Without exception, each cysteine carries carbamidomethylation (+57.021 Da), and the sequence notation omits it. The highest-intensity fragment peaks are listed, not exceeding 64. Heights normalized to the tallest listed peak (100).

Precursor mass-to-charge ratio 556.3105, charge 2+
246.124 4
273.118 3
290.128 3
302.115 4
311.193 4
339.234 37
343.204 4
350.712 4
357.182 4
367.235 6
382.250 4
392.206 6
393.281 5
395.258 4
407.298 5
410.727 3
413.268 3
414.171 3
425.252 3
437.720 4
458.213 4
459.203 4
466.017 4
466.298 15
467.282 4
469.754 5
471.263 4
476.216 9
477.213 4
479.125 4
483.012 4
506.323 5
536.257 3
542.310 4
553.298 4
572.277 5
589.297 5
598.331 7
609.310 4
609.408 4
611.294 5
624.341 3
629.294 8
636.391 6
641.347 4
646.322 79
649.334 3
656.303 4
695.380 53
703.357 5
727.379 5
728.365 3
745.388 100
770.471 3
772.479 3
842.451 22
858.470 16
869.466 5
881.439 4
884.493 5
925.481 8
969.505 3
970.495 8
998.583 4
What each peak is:
745.388 y6
646.322 y5
339.234 a4
858.470 y7
466.298 b5
476.216 y3
629.294 y5-NH3
636.391 b7
367.235 b4
572.277 y4-NH3
727.379 y6-H2O
589.297 y4
471.263 y8++
458.213 y3-H2O
273.118 y2-NH3
728.365 y6-NH3
Best candidate: GLT(-h2o)LVGLWDR
Conf.: 90%
Monoisotopic mass: 1110.6186 Da
Explained intensity: 53%

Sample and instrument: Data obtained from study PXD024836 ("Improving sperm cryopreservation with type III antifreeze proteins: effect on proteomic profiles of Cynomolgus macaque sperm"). Sample conditions: organism: Macaca fascicularis; material: sperm. Cleavage enzyme: trypsin. The instrument used was timsTOF Pro.